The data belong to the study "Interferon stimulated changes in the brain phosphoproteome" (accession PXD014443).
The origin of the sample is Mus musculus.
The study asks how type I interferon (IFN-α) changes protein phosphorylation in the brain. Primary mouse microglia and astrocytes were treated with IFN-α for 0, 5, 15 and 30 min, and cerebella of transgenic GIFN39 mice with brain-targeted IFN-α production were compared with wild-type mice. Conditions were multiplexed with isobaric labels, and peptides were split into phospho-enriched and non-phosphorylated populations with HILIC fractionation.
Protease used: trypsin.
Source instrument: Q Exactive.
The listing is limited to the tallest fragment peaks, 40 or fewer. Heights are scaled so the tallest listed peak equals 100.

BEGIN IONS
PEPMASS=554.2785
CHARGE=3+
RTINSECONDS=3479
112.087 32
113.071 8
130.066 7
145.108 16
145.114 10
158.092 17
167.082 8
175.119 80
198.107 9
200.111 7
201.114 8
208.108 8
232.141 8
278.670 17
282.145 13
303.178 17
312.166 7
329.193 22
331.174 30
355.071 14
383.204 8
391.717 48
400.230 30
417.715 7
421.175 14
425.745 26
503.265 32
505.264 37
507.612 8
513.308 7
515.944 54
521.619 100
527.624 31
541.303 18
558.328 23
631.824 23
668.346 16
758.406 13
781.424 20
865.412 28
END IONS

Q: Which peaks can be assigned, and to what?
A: {"y1 +R": 175.119, "y2 +G": 232.141, "y3 +P": 329.193, "y4 +A": 400.230, "y5^2 +R": 278.670, "y7^2 +PE": 391.717, "b3 +[iTRAQ4plex]-RAW": 558.328, "y1-17": 158.092, "y3-17": 312.166, "y4-17": 383.204, "y6-17": 668.346, "y10-98^2": 503.265, "y12-98^2": 631.824, "b3-17": 541.303, "b6-98": 781.424, "p-98^3": 521.619, "R-17 immonium": 112.087, "intact tag": 145.108}

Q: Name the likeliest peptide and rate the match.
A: {"[iTRAQ4plex]-RAWPGS[Phospho]PERAPGR": 0.99}

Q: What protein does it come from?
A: Voltage-dependent P/Q-type calcium channel subunit alpha-1A (Cacna1a, P97445), residues 862 to 874.

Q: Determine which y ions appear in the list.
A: y1, y2, y3, y4, y5 and y7.